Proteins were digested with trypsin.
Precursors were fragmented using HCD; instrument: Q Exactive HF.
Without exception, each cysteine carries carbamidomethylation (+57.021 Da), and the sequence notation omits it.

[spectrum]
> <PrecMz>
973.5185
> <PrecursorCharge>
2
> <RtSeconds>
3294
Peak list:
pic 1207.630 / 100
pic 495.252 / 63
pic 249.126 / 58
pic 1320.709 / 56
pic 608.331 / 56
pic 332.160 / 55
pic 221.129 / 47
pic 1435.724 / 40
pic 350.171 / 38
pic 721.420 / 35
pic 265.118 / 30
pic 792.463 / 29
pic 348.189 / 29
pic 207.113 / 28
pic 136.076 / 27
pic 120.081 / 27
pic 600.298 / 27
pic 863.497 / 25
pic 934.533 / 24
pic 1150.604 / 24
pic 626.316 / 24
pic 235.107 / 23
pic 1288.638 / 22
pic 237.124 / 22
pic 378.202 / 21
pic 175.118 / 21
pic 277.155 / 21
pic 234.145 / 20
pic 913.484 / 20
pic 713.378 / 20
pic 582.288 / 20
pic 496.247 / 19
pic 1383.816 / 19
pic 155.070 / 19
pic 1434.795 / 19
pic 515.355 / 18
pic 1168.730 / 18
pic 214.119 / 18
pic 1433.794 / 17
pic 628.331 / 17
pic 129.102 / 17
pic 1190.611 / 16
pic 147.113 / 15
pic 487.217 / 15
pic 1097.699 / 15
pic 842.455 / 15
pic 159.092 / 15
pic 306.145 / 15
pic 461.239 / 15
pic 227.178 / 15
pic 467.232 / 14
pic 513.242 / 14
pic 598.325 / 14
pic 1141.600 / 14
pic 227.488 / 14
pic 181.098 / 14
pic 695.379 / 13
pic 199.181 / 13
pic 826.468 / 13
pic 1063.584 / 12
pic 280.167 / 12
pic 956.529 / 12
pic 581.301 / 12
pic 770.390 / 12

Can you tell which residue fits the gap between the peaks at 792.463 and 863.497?
Peak-to-peak difference 71.034; matches alanine (A), residue mass 71.037.

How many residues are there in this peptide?
Length: 18 residues.

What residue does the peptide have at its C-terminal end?
Residue: lysine (K).

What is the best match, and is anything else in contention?
1) TFTYLLGSEAAALLFNSK (prob. 99%)

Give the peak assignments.
mz,ion
1207.63,y12
495.25,y4
249.13,b2
1320.71,y13
608.33,y5
332.16,b3-18
221.13,a2
350.17,b3
721.42,y6
265.12,TY internal
792.46,y7
348.19,y3
136.08,immonium Y
120.08,immonium F
863.50,y8
934.53,y9
1150.60,y11
626.32,b5
237.12,TY-28 internal
378.20,TYL internal
277.16,YL internal
234.15,y2
1434.80,y14 isotope
214.12,AAA internal
1433.79,y14
129.10,y1-18
1190.61,y12-17
147.11,y1
513.24,b4
598.33,a5
1063.58,y10

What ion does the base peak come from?
Ion: y12. m/z: 1207.630. Corresponds to the last 12 residues (GSEAAALLFNSK), charge 1+.